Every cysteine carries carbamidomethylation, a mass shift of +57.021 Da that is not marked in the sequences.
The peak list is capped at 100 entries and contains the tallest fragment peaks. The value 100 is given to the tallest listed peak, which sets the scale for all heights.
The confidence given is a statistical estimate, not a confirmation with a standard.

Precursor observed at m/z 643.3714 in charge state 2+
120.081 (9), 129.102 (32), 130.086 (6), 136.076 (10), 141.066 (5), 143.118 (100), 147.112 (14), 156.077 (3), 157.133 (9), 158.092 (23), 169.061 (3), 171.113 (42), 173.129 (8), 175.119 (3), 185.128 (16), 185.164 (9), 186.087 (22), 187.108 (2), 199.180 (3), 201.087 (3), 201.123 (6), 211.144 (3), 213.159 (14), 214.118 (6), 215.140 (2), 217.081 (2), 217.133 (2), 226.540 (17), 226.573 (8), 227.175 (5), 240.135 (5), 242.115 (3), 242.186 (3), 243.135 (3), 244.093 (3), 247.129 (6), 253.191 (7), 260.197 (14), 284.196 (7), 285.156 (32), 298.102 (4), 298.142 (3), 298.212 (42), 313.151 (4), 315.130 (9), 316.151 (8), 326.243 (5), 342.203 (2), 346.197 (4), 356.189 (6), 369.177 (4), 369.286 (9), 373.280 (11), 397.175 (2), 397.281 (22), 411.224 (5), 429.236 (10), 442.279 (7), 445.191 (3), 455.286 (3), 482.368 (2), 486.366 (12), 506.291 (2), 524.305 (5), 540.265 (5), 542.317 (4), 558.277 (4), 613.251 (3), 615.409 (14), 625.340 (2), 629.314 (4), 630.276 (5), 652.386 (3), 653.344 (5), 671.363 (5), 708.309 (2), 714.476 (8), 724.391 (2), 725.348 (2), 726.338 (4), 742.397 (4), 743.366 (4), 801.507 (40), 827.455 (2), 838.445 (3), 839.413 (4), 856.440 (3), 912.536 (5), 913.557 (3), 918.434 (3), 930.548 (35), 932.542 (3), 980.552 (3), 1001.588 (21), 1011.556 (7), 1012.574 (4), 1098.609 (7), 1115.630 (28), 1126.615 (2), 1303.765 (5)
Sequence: AVNAESVELLLK - confident, 99%
Mods: none
Error: -0.5 ppm
Intensity explained: 59%
Cleavages seen: 10 of 11
Protein match: ABC-type transport system, involved in lipoprotein release, permease component (Ferpe_0099, H9U9R8)
Position in protein: 79-90
Residues the ladder does not order: A1-V2
Interpreted peaks: a2+ = 143.118, b2+ = 171.113, y7+ = 801.507, y8+ = 930.548, y1-H2O+ = 129.102, b3+ = 285.156, y10+ = 1115.630, internal NA-CO = 158.092, internal NA = 186.087, y9+ = 1001.588, y5+ = 615.409, y1+ = 147.112, y2+ = 260.197, y4+ = 486.366, y3+ = 373.280, internal SVEL = 429.236, internal NAE = 315.130, y6+ = 714.476, internal ESV = 316.151, y10-NH3+ = 1098.609, y1-NH3+ = 130.086, internal VN = 214.118, b4+ = 356.189, y8-H2O+ = 912.536, internal LL = 227.175, y2-H2O+ = 242.186, internal LL-CO = 199.180, internal ESVE = 445.191, internal EL = 243.135, internal AE = 201.087, internal VELL = 455.286, internal VEL = 342.203, internal ES = 217.081, internal EL-CO = 215.140, internal SV = 187.108

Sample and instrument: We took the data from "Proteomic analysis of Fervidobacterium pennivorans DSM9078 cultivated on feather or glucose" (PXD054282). The sample under study is from Fervidobacterium pennivorans DSM 9078. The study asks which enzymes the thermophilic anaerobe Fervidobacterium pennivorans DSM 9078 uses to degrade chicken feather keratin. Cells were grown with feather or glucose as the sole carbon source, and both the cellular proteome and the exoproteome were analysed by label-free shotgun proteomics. Experimental condition: strain: DSM 9078; genome: CP003260. The proteins underwent trypsin digestion. The instrument used was Orbitrap Exploris 480.